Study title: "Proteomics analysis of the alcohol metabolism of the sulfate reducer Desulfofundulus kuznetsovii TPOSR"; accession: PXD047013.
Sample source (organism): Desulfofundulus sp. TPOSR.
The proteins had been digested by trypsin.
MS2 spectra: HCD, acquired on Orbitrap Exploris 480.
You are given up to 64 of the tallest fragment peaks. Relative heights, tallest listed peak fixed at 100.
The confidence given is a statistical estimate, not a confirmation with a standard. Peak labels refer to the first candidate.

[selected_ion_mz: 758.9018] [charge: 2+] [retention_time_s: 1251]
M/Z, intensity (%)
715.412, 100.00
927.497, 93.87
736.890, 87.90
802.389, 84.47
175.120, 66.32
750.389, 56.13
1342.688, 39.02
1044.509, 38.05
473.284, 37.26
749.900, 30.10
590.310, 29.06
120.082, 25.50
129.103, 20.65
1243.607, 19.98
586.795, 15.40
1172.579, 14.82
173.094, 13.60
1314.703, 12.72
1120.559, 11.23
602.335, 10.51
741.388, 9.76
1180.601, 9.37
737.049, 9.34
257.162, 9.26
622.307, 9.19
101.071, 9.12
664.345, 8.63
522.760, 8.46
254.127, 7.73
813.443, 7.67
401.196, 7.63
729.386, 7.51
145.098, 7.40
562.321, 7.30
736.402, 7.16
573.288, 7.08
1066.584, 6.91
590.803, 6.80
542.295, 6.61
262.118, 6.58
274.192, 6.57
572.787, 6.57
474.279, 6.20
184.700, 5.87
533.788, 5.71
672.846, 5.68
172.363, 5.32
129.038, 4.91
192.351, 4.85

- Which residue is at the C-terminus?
  It is arginine (R).

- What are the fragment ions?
  715.412 (y6), 927.497 (y8), 802.389 (b7), 175.120 (y1), 750.389 (precursor-17^2), 1342.688 (b12), 1044.509 (b9), 473.284 (y4), 749.900 (precursor-18^2), 590.310 (b5), 120.082 (imm F), 1243.607 (b11), 586.795 (b10^2), 1172.579 (b10), 173.094 (b2), 602.335 (y5), 1180.601 (y10-17), 257.162 (y2-17), 622.307 (b11^2), 101.071 (imm Q), 664.345 (y11-17^2), 522.760 (b9^2), 145.098 (a2), 573.288 (b5-17), 1066.584 (y9-17), 590.803 (y10-17^2), 542.295 (y9^2), 262.118 (int. FN), 274.192 (y2), 533.788 (y9-17^2), 672.846 (y11^2)

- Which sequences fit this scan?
  TAFNRPDLEQAVR
Confidence: 0.99

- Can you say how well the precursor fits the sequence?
  The m/z calculates to 758.8970, so the error is +6.4 ppm.

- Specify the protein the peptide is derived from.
  Heterodisulfide reductase (GFC01_12475, A0A6N7ISK2, Desulfofundulus thermobenzoicus), residues 11 to 23; number of other genes with the same peptide: 1.

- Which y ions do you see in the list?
  y1, y2, y4, y5, y6, y8, y9 and y11.

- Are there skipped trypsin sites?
  No site was missed.